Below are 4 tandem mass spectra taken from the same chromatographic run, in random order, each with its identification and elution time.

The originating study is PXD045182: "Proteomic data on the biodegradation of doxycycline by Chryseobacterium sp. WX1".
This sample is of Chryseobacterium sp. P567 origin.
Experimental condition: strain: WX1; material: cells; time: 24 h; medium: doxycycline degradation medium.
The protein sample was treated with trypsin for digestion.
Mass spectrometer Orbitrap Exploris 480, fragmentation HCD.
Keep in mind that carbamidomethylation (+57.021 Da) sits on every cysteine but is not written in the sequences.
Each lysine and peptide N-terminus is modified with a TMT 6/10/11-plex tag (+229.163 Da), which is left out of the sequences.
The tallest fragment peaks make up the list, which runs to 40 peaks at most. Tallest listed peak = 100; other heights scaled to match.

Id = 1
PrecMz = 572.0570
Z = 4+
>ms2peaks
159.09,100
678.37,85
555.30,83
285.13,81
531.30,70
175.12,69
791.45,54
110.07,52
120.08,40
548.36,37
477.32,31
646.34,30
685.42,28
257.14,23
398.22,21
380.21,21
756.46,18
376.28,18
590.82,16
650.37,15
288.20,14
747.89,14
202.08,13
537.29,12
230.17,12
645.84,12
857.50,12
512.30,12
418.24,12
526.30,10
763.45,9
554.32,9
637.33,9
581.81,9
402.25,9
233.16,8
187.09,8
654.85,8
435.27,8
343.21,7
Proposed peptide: TAEFLWQEGHTAHATK
Match confidence: 0.99
Fragment annotation: 110.07 imm(H); 120.08 imm(F); 159.09 imm(W); 230.17 tag ion; 343.21 y4++; 376.28 y1; 402.25 b2; 477.32 y2; 526.30 y8++; 531.30 b3; 548.36 y3; 581.81 y9-H2O++; 590.82 y9++; 645.84 y10-H2O++; 646.34 y10-NH3++; 650.37 a4; 654.85 y10++; 678.37 b4; 685.42 y4; 747.89 y11++; 756.46 y5; 763.45 a5; 791.45 b5; 857.50 y6
RT (min): 28.1

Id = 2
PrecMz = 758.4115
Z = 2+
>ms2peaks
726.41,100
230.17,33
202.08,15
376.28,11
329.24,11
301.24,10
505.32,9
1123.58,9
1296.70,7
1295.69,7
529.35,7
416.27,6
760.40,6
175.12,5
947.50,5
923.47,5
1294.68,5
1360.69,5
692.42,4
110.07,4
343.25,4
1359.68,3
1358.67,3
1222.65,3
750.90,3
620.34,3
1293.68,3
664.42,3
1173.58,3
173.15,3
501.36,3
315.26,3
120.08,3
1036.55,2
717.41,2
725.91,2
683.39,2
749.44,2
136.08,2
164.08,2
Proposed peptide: VSLYGM[+15.9949]DEK
Match confidence: 0.99
Fragment annotation: 136.08 imm(Y); 230.17 tag ion; 301.24 a1; 329.24 b1; 376.28 y1; 416.27 b2; 501.36 a3; 505.32 y2; 529.35 b3; 620.34 y3; 664.42 a4; 692.42 b4; 726.41 precursor-CH4SO++; 749.44 b5; 760.40 y5-CH4SO; 923.47 y6-CH4SO; 947.50 b7-CH4SO; 1036.55 y7-CH4SO; 1123.58 y8-CH4SO
RT (min): 28.4

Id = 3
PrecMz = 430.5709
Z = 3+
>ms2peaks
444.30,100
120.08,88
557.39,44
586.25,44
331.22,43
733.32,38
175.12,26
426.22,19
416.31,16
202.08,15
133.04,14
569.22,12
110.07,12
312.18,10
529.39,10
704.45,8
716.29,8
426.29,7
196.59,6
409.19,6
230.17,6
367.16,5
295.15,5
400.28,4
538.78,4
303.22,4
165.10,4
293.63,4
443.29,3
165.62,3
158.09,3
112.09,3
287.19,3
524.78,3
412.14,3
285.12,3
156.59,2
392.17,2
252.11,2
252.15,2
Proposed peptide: TLIFCNHR
Match confidence: 0.99
Fragment annotation: 110.07 imm(H); 112.09 imm(R-NH3); 120.08 imm(F); 133.04 imm(C(cam)); 156.59 y2++; 158.09 y1-NH3; 175.12 y1; 230.17 tag ion; 252.11 int(NH); 285.12 y4-NH3++; 293.63 y4++; 295.15 y2-NH3; 303.22 a1; 312.18 y2; 331.22 b1; 367.16 y5++; 409.19 y3-NH3; 412.14 int(CNH); 416.31 a2; 426.22 y3; 426.29 b2-H2O; 444.30 b2; 529.39 a3; 557.39 b3; 569.22 y4-NH3; 586.25 y4; 704.45 b4; 716.29 y5-NH3; 733.32 y5
RT (min): 24.2

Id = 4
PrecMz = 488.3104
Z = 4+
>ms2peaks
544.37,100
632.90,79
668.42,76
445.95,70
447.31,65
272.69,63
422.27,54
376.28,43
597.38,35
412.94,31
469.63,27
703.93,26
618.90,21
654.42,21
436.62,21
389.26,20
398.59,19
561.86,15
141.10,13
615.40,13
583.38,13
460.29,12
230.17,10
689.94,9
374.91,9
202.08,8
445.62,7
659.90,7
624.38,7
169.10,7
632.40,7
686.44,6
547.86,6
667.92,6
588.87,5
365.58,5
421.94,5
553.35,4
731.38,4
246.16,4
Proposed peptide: RPKPGQAAAAPAK
Match confidence: 0.99
Fragment annotation: 141.10 int(AP-CO); 169.10 int(AP); 230.17 tag ion; 272.69 y3++; 374.91 b6+++; 376.28 y1; 398.59 b7+++; 422.27 b8+++; 445.95 b9+++; 447.31 y2; 469.63 b10+++; 544.37 y3; 553.35 b6-NH3++; 561.86 b6++; 588.87 b7-NH3++; 597.38 b7++; 615.40 y4; 624.38 b8-NH3++; 632.90 b8++; 659.90 b9-NH3++; 668.42 b9++; 686.44 y5; 703.93 b10++
RT (min): 14.1